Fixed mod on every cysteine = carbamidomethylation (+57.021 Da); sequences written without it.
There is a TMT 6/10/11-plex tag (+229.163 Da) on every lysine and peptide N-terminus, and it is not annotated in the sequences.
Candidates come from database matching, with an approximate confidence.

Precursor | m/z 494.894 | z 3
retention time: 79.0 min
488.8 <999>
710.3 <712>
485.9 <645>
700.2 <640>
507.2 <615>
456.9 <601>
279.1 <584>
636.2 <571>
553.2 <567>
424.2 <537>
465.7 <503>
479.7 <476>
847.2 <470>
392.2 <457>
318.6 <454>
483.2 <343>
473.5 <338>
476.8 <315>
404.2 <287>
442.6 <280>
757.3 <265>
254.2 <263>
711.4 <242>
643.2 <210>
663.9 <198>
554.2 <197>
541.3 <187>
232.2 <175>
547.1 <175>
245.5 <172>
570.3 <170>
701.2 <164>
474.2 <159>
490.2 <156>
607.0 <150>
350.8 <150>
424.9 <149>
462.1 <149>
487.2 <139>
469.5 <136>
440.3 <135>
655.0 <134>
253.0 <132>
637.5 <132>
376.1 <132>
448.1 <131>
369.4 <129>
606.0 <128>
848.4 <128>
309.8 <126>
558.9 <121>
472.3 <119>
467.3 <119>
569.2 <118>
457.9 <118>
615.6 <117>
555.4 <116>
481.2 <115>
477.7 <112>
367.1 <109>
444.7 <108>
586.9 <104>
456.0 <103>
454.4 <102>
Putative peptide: NYEFM[Oxidation]WNPH
Reliability: 99%
Formula: C66[13C]4H92N15[15N]O18S
Calculated monoisotopic mass: 1481.6601 Da
Matched intensity: 34%
Cleavages seen: 7 of 8
Protein: Creatine kinase B-type (Ckb, Q04447)
Taxon: Mus musculus
Neutral mass: 1481.660 Da
Residues whose order the peaks leave open: P8-H9
Assigned peaks: 253.0 is y2, 350.8 is y5^2, 367.1 is y3, 392.2 is b4^2, 424.2 is y6^2, 465.7 is b5^2, 490.2 is b2-17, 507.2 is b2, 553.2 is y4, 554.2 is y4 iso1, 558.9 is b6^2, 570.3 is y8^2, 615.6 is b7^2, 636.2 is b3, 700.2 is y5, 701.2 is y5 iso1, 847.2 is y6, 848.4 is y6 iso1

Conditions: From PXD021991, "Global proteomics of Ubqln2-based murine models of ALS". Organisms in this study: Homo sapiens and Mus musculus. Protease for the digest: trypsin. Precursor fragmentation: CID. Fragment masses are of low resolution, good to about 0.5 m/z.